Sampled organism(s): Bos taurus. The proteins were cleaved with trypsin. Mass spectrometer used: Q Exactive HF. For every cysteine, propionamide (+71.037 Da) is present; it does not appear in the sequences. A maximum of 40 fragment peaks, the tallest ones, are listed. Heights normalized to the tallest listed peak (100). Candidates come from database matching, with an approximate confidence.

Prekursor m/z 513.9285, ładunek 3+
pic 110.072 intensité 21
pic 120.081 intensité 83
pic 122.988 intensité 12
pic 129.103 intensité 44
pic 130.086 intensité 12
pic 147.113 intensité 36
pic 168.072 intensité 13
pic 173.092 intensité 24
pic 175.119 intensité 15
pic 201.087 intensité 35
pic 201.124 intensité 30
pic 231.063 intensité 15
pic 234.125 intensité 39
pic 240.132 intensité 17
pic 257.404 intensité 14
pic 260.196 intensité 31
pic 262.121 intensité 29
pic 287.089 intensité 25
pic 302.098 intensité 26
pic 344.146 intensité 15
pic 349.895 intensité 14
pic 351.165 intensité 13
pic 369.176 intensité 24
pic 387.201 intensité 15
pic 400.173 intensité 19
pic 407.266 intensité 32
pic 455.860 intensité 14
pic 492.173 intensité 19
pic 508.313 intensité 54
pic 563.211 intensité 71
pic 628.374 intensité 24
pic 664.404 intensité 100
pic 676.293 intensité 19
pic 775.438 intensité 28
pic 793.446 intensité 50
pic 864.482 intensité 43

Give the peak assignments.
120.081 is imm(F), 129.103 is y1-18, 130.086 is y1-17, 147.113 is y1, 173.092 is internal AE-28, 201.087 is internal AE, 201.124 is internal VT, 231.063 is internal DD, 234.125 is a2, 260.196 is y2, 262.121 is b2, 302.098 is internal DDA, 407.266 is y3, 492.173 is b4, 508.313 is y4, 563.211 is b5, 664.404 is y6, 676.293 is b6, 775.438 is y7-18, 793.446 is y7, 864.482 is y8

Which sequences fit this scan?
NFDDAIAEGVTFIK - 99%

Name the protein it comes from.
Thioredoxin domain-containing protein 5 (TXNDC5, A0A3Q1LUG9), residues 336 to 349.